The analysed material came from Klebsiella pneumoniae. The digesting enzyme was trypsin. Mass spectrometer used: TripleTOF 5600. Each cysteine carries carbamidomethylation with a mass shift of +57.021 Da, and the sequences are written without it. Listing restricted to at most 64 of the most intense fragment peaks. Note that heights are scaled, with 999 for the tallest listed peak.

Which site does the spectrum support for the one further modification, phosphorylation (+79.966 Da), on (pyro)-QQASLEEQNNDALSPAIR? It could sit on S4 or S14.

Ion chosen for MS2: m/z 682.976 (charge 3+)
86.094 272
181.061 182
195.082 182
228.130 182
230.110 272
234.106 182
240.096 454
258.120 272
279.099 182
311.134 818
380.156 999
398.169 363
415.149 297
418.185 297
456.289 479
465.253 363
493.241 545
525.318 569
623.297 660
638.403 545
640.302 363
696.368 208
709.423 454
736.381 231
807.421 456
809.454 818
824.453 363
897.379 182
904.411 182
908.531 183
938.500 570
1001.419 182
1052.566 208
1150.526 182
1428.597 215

Take b4 at 398.169, y5 at 623.297 and y7 at 807.421: this evidence fits S14 and not S4. Site assignment: S14 ((pyro)-QQASLEEQNNDALS(ph)PAIR).

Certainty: almost certain
Identified fragments: {"456.289": "y4", "623.297": "y5", "736.381": "y6", "807.421": "y7", "1150.526": "y10", "904.411": "y16²⁺", "240.096": "b2", "311.134": "b3", "398.169": "b4", "640.302": "b6", "897.379": "b8", "525.318": "y5-H3PO4", "638.403": "y6-H3PO4", "709.423": "y7-H3PO4", "824.453": "y8-H3PO4", "938.500": "y9-H3PO4", "1052.566": "y10-H3PO4", "380.156": "b4-H2O", "493.241": "b5-H2O", "86.094": "imm. L/I"}